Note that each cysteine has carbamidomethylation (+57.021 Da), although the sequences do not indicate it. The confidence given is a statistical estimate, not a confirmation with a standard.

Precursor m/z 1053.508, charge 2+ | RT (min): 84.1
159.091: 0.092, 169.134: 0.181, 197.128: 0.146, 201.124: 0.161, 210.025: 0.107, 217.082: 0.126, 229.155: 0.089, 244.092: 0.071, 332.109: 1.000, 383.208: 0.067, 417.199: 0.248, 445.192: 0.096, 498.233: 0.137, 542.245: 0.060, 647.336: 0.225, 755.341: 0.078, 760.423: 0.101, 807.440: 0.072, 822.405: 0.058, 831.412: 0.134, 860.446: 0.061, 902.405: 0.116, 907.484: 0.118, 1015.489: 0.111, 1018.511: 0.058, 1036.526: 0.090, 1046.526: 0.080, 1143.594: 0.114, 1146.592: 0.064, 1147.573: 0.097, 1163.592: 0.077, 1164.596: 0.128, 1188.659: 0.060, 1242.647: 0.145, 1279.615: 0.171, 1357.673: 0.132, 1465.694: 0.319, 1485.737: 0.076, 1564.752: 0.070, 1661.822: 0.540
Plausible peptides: {"TDDIPVWDQEFLKVDQGT": "secure"}
PTMs: none | Chemical formula: C94H140N22O33 | Theoretical neutral mass: 2104.9953 Da | Backbone bonds with an ion: 11 of 17 | Source protein: S-phase kinase-associated protein 1 (SKP1, P63208) | Location: 82-99 | Neutral mass: 2105.001 Da | Residues whose order the peaks leave open: T1-D2, K13-T18
Annotated peaks:
  647.336 y6
  760.423 y7
  907.484 y8
  1036.526 y9
  1164.596 y10
  1279.615 y11
  1465.694 y12
  1564.752 y13
  1661.822 y14
  831.412 y14^2
  217.082 b2
  332.109 b3
  445.192 b4
  542.245 b5
  1018.511 y9-18
  1147.573 y10-17
  822.405 y14-18^2
  417.199 a4
  169.134 int(PV-28)
  197.128 int(PV)
  244.092 int(DQ)
  383.208 int(PVW)
  498.233 int(PVWD)
  755.341 int(PVWDQE)
  159.091 imm W

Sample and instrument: Material from Homo sapiens was analysed. Sample details: material: lung tissue; clinical group: lung adenocarcinoma tumor; method: nanoLC-MS/MS, Q Exactive Plus, data-dependent, label-free. Fragmentation by HCD.